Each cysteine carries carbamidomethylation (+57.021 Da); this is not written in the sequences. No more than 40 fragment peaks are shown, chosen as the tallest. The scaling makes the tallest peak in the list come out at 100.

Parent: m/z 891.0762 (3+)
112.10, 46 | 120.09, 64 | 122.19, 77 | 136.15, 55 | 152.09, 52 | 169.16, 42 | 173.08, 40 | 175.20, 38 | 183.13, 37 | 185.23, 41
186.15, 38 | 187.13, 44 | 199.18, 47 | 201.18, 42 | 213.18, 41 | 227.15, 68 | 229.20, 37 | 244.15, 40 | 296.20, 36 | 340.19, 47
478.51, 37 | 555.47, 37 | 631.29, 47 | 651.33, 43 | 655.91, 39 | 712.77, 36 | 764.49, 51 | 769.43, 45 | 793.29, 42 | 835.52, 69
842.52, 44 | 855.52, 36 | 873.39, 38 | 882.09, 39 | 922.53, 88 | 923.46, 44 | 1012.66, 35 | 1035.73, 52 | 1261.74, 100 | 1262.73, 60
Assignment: unassigned
Precursor neutral mass: 2670.207 Da

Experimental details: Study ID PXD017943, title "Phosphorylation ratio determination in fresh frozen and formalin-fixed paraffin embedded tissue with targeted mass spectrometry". Derived from Homo sapiens. Conditions of this sample: material: formalin-fixed paraffin-embedded brain tissue; clinical group: normal brain. Instrument used: Orbitrap Fusion Lumos. Fragment tolerance: 0.5 m/z.